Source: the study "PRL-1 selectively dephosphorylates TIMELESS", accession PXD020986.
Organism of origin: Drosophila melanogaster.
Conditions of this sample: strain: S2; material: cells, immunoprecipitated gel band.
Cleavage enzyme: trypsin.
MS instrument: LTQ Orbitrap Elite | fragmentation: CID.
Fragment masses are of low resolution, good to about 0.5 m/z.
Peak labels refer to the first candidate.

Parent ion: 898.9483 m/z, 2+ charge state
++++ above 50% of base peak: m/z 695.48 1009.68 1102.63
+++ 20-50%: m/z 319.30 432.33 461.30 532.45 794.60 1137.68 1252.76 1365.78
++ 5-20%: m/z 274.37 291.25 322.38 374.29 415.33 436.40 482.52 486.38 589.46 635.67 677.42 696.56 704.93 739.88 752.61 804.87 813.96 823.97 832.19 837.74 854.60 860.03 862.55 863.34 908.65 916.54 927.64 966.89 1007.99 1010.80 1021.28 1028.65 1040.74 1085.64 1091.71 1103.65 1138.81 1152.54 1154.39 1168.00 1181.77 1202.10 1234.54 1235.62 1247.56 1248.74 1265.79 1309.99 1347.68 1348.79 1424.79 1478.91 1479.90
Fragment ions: y3 = 374.29 | y4 = 461.30 | y5 = 532.45 | y6 = 695.48 | y7 = 794.60 | y8 = 908.65 | y9 = 1009.68 | y10 = 1137.68 | y11 = 1252.76 | y12 = 1365.78 | y13 = 1478.91 | y13^2 = 739.88 | b2 = 319.30 | b3 = 432.33 | b9 = 1102.63 | b10 = 1265.79 | y6-18 = 677.42 | b3-17 = 415.33 | b9-17 = 1085.64 | b10-17 = 1248.74 | a2 = 291.25 | y6 13C = 696.56 | y9 13C = 1010.80 | b9 13C = 1103.65 | y10 13C = 1138.81 | y13 13C = 1479.90
ID: (cam)-NFILDQTNVYASAQR, probability 0.70; or another sequence or form, probability 0.30